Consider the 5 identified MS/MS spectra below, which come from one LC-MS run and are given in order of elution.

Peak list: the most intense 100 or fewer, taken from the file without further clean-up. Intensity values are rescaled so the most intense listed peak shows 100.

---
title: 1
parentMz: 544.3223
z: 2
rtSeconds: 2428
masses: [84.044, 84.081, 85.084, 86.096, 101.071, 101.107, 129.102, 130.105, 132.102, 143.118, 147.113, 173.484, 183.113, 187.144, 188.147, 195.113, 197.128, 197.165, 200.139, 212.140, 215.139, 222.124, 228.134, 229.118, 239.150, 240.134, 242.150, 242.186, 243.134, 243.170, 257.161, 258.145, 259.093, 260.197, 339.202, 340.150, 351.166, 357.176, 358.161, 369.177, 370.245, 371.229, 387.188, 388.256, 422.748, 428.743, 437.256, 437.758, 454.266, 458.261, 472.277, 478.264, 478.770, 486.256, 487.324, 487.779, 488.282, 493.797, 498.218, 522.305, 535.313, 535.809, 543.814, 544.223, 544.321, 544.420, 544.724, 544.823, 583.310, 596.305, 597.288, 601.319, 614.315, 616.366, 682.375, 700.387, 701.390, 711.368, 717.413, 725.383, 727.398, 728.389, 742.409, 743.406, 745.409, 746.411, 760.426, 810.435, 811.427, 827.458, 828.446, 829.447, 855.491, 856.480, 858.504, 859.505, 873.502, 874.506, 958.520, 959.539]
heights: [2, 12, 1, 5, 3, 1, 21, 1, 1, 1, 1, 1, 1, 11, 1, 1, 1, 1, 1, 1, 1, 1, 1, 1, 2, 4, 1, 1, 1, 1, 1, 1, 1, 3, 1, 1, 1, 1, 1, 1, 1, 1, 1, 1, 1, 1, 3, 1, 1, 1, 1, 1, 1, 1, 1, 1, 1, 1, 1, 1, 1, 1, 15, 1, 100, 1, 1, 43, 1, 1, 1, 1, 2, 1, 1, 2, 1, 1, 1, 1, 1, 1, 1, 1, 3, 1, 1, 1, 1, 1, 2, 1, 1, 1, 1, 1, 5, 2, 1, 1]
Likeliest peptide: TLKEEVQKL
Estimated probability: 99%
Modified residues: none | Share of listed intensity explained: 79% | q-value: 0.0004 | Species: Homo sapiens | Order not shown by the fragments: none
What each peak is:
m/z 84.044: immonium E-H2O
m/z 84.081: immonium K-NH3
m/z 85.084: immonium K-NH3 iso1
m/z 86.096: immonium L/I
m/z 101.071: immonium Q
m/z 101.107: immonium K
m/z 132.102: y1
m/z 187.144: a2
m/z 188.147: a2 iso1
m/z 197.128: b2-H2O
m/z 200.139: internal VQ-CO
m/z 215.139: b2
m/z 228.134: internal VQ
m/z 229.118: internal EV
m/z 240.134: internal KE-H2O
m/z 242.186: y2-H2O
m/z 243.170: y2-NH3
m/z 257.161: internal QK
m/z 258.145: internal KE
m/z 259.093: internal EE
m/z 260.197: y2
m/z 340.150: internal EEV-H2O
m/z 357.176: internal EVQ
m/z 358.161: internal EEV
m/z 369.177: internal KEE-H2O
m/z 370.245: y3-H2O
m/z 371.229: y3-NH3
m/z 387.188: internal KEE
m/z 388.256: y3
m/z 428.743: y7-NH3^2
m/z 437.256: y7^2
m/z 437.758: y7^2 iso1
m/z 454.266: b4-H2O
m/z 472.277: b4
m/z 478.770: b8^2
m/z 486.256: internal KEEV
m/z 487.324: y4
m/z 493.797: y8^2
m/z 535.313: p-H2O^2
m/z 535.809: p-NH3^2
m/z 544.321: p^2
m/z 544.823: p^2 iso1
m/z 583.310: b5-H2O
m/z 601.319: b5
m/z 616.366: y5
m/z 682.375: b6-H2O
m/z 700.387: b6
m/z 701.390: b6 iso1
m/z 727.398: y6-H2O
m/z 728.389: y6-NH3
m/z 745.409: y6
m/z 746.411: y6 iso1
m/z 810.435: b7-H2O
m/z 811.427: b7-NH3
m/z 828.446: b7
m/z 829.447: b7 iso1
m/z 855.491: y7-H2O
m/z 856.480: y7-NH3
m/z 873.502: y7
m/z 874.506: y7 iso1

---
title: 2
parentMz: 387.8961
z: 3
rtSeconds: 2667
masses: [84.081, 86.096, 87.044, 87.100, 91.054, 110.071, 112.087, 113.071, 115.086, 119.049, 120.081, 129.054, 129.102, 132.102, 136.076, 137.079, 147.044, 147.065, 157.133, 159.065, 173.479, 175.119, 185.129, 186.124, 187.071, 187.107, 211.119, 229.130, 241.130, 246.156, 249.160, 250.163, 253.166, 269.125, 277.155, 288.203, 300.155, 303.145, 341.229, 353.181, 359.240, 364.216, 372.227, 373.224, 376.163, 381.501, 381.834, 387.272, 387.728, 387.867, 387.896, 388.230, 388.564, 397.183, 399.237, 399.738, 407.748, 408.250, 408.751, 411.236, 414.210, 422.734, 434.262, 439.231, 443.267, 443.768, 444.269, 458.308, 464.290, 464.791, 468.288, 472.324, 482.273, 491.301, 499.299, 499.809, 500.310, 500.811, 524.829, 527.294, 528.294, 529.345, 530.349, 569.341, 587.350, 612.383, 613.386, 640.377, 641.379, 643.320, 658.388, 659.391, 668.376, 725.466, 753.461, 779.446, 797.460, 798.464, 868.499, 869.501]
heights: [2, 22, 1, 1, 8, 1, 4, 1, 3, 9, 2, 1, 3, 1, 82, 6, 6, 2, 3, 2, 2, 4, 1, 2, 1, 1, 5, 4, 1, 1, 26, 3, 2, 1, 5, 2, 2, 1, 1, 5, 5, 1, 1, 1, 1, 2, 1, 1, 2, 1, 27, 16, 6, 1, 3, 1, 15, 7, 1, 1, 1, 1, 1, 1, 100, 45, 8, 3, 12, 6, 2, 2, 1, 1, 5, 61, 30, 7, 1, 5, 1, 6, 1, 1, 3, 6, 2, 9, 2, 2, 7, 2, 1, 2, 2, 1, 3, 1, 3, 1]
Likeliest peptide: YLAREGLIRA
Estimated probability: 99%
Modified residues: none | Share of listed intensity explained: 79% | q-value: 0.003 | Species: Homo sapiens | Order not shown by the fragments: R9-A10
What each peak is:
m/z 86.096: immonium L/I
m/z 87.100: immonium L/I iso1
m/z 112.087: immonium R-NH3
m/z 136.076: immonium Y
m/z 137.079: immonium Y iso1
m/z 157.133: internal LA-CO
m/z 185.129: internal LA
m/z 187.071: internal EG
m/z 229.130: y2-NH3
m/z 246.156: y2
m/z 249.160: a2
m/z 250.163: a2 iso1
m/z 277.155: b2
m/z 300.155: internal EGL
m/z 341.229: y3-H2O
m/z 359.240: y3
m/z 387.896: p^3
m/z 388.230: p^3 iso1
m/z 388.564: p^3 iso2
m/z 399.237: y7-NH3^2
m/z 399.738: y7-NH3^2 iso1
m/z 407.748: y7^2
m/z 408.250: y7^2 iso1
m/z 408.751: y7^2 iso2
m/z 414.210: internal AREG
m/z 434.262: y8-H2O^2
m/z 443.267: y8^2
m/z 443.768: y8^2 iso1
m/z 444.269: y8^2 iso2
m/z 472.324: y4
m/z 499.809: y9^2
m/z 500.310: y9^2 iso1
m/z 500.811: y9^2 iso2
m/z 529.345: y5
m/z 530.349: y5 iso1
m/z 640.377: y6-H2O
m/z 641.379: y6-H2O iso1
m/z 658.388: y6
m/z 659.391: y6 iso1
m/z 797.460: y7-NH3
m/z 798.464: y7-NH3 iso1
m/z 868.499: y8-NH3
m/z 869.501: y8-NH3 iso1

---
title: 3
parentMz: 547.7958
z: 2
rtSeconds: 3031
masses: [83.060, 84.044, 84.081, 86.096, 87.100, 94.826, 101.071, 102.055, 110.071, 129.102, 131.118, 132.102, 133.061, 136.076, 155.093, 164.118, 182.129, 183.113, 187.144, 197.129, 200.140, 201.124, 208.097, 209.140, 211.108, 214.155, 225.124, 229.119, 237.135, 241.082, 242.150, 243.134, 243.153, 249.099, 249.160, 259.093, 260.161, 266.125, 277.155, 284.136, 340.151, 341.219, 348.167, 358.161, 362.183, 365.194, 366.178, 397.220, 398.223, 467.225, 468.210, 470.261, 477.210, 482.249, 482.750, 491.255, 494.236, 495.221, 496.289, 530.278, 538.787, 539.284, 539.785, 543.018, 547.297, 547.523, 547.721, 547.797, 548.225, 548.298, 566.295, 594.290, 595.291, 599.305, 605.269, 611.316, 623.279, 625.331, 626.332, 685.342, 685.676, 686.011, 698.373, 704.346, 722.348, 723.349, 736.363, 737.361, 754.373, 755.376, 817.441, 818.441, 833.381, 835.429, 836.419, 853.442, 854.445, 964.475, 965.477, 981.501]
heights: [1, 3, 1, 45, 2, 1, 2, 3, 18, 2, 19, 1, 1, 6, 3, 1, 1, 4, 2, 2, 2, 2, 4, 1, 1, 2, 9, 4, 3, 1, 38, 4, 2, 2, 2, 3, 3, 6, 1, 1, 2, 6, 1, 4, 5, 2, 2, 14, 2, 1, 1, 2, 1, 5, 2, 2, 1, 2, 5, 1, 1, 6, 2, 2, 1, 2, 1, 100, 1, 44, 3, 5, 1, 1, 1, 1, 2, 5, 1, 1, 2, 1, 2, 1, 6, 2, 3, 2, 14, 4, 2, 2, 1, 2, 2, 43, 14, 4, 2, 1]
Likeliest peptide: LQVEEVHQL
Estimated probability: 99%
Modified residues: none | Share of listed intensity explained: 81% | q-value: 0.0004 | Species: Homo sapiens | Order not shown by the fragments: none
What each peak is:
m/z 84.044: immonium E-H2O
m/z 86.096: immonium L/I
m/z 87.100: immonium L/I iso1
m/z 101.071: immonium Q
m/z 102.055: immonium E
m/z 110.071: immonium H
m/z 132.102: y1
m/z 201.124: internal VE-CO
m/z 209.140: internal VH-CO
m/z 211.108: internal VE-H2O
m/z 214.155: a2
m/z 225.124: b2-NH3
m/z 229.119: internal VE
m/z 237.135: internal VH
m/z 241.082: internal EE-H2O
m/z 242.150: b2
m/z 243.134: y2-NH3
m/z 243.153: b2 iso1
m/z 259.093: internal EE
m/z 260.161: y2
m/z 266.125: internal HQ
m/z 340.151: internal VEE-H2O
m/z 341.219: b3
m/z 348.167: internal EVH-H2O
m/z 358.161: internal VEE
m/z 365.194: internal VHQ
m/z 366.178: internal EVH
m/z 397.220: y3
m/z 398.223: y3 iso1
m/z 470.261: b4
m/z 482.249: b8^2
m/z 482.750: b8^2 iso1
m/z 491.255: y8^2
m/z 494.236: internal EVHQ
m/z 495.221: internal EEVH
m/z 496.289: y4
m/z 538.787: p-H2O^2
m/z 539.284: p-NH3^2
m/z 539.785: p-NH3^2 iso1
m/z 547.797: p^2
m/z 548.298: p^2 iso1
m/z 599.305: b5
m/z 625.331: y5
m/z 626.332: y5 iso1
m/z 698.373: b6
m/z 736.363: y6-H2O
m/z 737.361: y6-H2O iso1
m/z 754.373: y6
m/z 755.376: y6 iso1
m/z 835.429: b7
m/z 836.419: y7-NH3
m/z 853.442: y7
m/z 854.445: y7 iso1
m/z 964.475: y8-NH3
m/z 965.477: y8-NH3 iso1
m/z 981.501: y8

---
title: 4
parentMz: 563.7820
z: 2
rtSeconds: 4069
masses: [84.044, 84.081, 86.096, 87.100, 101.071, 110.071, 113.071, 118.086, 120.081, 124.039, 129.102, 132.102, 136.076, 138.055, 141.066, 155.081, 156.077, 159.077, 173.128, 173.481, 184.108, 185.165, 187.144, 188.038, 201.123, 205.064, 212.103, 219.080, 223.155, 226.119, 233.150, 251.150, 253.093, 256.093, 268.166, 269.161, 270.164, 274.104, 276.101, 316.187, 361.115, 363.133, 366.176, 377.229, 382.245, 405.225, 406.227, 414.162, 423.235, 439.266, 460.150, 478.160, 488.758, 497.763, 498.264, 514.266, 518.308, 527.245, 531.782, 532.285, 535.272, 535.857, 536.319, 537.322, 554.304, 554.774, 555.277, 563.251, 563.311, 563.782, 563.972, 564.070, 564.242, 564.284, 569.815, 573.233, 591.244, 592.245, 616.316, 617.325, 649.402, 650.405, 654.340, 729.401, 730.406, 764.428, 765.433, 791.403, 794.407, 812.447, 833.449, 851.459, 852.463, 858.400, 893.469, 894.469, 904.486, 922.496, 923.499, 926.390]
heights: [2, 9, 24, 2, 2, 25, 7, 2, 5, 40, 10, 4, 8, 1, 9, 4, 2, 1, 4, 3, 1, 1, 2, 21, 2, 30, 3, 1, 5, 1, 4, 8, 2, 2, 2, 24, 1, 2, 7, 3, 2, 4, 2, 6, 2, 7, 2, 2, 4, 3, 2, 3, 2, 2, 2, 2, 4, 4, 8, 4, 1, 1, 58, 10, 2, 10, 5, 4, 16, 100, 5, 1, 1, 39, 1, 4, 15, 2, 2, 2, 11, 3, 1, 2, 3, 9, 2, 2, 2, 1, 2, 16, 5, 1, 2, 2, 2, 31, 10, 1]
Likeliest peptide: GM[+15.9949]ASDIPGLHL
Estimated probability: 99%
Modified residues: oxidation on M2 | Share of listed intensity explained: 67% | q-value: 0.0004 | Species: Homo sapiens | Order not shown by the fragments: none
What each peak is:
m/z 86.096: immonium L/I
m/z 87.100: immonium L/I iso1
m/z 110.071: immonium H
m/z 132.102: y1
m/z 141.066: b2-CH4SO
m/z 155.081: internal PG
m/z 159.077: internal AS
m/z 205.064: b2
m/z 212.103: b3-CH4SO
m/z 219.080: internal M[+15.9949]A
m/z 251.150: y2-H2O
m/z 256.093: internal ASD-H2O
m/z 268.166: internal IPG
m/z 269.161: y2
m/z 270.164: y2 iso1
m/z 274.104: internal ASD
m/z 276.101: b3
m/z 363.133: b4
m/z 382.245: y3
m/z 405.225: internal PGLH
m/z 406.227: internal PGLH iso1
m/z 414.162: b5-CH4SO
m/z 439.266: y4
m/z 460.150: b5-H2O
m/z 478.160: b5
m/z 527.245: b6-CH4SO
m/z 531.782: p-CH4SO^2
m/z 532.285: p-CH4SO^2 iso1
m/z 535.272: y10^2
m/z 536.319: y5
m/z 537.322: y5 iso1
m/z 554.774: p-H2O^2
m/z 555.277: p-H2O^2 iso1
m/z 563.251: a6
m/z 563.782: p^2
m/z 573.233: b6-H2O
m/z 591.244: b6
m/z 592.245: b6 iso1
m/z 649.402: y6
m/z 650.405: y6 iso1
m/z 764.428: y7
m/z 765.433: y7 iso1
m/z 794.407: b9-CH4SO
m/z 833.449: y8-H2O
m/z 851.459: y8
m/z 852.463: y8 iso1
m/z 858.400: b9
m/z 904.486: y9-H2O
m/z 922.496: y9
m/z 923.499: y9 iso1

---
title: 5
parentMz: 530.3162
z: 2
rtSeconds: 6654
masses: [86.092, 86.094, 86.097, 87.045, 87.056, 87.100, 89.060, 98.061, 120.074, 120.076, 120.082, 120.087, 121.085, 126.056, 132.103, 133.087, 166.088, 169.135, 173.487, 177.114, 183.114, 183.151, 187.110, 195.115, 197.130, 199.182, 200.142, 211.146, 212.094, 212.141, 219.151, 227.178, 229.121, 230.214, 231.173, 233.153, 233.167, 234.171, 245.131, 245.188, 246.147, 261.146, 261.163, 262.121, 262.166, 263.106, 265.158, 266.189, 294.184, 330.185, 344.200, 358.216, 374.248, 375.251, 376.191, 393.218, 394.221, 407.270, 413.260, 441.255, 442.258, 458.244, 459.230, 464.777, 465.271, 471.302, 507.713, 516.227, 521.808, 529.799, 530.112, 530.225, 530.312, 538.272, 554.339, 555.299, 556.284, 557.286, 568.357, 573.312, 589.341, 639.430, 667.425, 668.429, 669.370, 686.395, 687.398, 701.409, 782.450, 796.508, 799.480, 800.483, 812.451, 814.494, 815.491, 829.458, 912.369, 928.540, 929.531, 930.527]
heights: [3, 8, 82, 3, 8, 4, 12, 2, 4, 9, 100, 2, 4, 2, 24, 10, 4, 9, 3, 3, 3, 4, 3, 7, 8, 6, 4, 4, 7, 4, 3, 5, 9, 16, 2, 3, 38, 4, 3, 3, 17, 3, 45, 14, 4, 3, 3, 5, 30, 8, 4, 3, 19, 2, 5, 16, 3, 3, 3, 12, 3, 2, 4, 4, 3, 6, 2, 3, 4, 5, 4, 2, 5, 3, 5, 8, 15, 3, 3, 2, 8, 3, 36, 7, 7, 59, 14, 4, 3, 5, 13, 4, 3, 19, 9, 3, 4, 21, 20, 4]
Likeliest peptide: FLLPPVFNI
Estimated probability: 99%
Modified residues: none | Share of listed intensity explained: 74% | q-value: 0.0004 | Species: Homo sapiens | Order not shown by the fragments: F1-L2
What each peak is:
m/z 86.097: immonium L/I
m/z 87.056: immonium N
m/z 87.100: immonium L/I iso1
m/z 120.082: immonium F
m/z 121.085: immonium F iso1
m/z 132.103: y1
m/z 169.135: internal PV-CO
m/z 183.151: internal LP-CO
m/z 195.115: internal PP
m/z 197.130: internal PV
m/z 199.182: internal LL-CO
m/z 211.146: internal LP
m/z 227.178: internal LL
m/z 229.121: y2-NH3
m/z 233.167: a2
m/z 234.171: a2 iso1
m/z 246.147: y2
m/z 261.163: b2
m/z 262.121: internal FN
m/z 262.166: b2 iso1
m/z 294.184: internal PPV
m/z 344.200: internal PVF
m/z 374.248: b3
m/z 375.251: b3 iso1
m/z 376.191: y3-NH3
m/z 393.218: y3
m/z 394.221: y3 iso1
m/z 407.270: internal LPPV
m/z 441.255: internal PPVF
m/z 442.258: internal PPVF iso1
m/z 458.244: internal PVFN
m/z 471.302: b4
m/z 521.808: p-NH3^2
m/z 555.299: internal PPVFN
m/z 568.357: b5
m/z 589.341: y5
m/z 639.430: a6
m/z 667.425: b6
m/z 668.429: b6 iso1
m/z 669.370: y6-NH3
m/z 686.395: y6
m/z 687.398: y6 iso1
m/z 782.450: y7-NH3
m/z 799.480: y7
m/z 800.483: y7 iso1
m/z 814.494: b7
m/z 815.491: b7 iso1
m/z 928.540: b8

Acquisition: Taxon: Homo sapiens. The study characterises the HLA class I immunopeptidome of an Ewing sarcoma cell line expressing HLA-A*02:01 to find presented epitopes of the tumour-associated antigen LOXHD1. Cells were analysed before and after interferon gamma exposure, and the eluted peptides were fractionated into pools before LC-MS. The sample: run type: fraction series; strain: SK-N-MC expressing HLA-A*02:01; material: cells; health: Ewing sarcoma; treatment: interferon gamma; dose: 100 IU/mL; time: 24 h; extract: HLA class I peptides (bb7.2 immunoprecipitation); fraction: 7. The spectra come from peptides that were not subjected to protease digestion. Spectra were acquired by HCD fragmentation; the instrument was Orbitrap Fusion.